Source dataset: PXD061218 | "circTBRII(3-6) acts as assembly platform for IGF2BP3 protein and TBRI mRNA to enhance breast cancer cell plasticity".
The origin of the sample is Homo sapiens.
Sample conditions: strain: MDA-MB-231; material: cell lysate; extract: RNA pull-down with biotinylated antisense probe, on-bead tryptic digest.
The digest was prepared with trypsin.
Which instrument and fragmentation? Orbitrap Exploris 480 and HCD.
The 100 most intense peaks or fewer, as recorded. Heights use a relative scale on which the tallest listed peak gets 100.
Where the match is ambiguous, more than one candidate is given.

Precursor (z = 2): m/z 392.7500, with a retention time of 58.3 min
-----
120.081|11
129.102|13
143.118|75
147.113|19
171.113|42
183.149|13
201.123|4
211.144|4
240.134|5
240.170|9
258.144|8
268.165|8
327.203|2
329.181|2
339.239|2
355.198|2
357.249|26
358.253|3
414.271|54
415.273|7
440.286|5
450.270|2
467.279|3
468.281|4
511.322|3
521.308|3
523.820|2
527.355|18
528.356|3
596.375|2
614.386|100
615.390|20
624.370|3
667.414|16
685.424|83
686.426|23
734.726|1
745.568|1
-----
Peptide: VASLGPIK - 99%
Mods: none
Theoretical neutral mass: 783.4854 Da
From protein: Protein arginine methyltransferase NDUFAF7, mitochondrial (NDUFAF7, Q7L592)
Residues: 348-355
Taxon: Homo sapiens
Residues whose order the peaks leave open: P6-I7
What each peak is: 129.10 [y1-H2O], 143.12 [a2], 147.11 [y1], 171.11 [b2], 183.15 [int(PI-CO)], 201.12 [int(SL)], 211.14 [int(PI)], 240.13 [b3-H2O], 258.14 [b3], 268.17 [int(LGP)], 329.18 [int(ASLG)], 339.24 [y3-H2O], 355.20 [int(SLGP)], 357.25 [y3], 358.25 [y3 13C], 414.27 [y4], 415.27 [y4 13C], 527.36 [y5], 528.36 [y5 13C], 596.38 [y6-H2O], 614.39 [y6], 615.39 [y6 13C], 667.41 [y7-H2O], 685.42 [y7], 686.43 [y7 13C]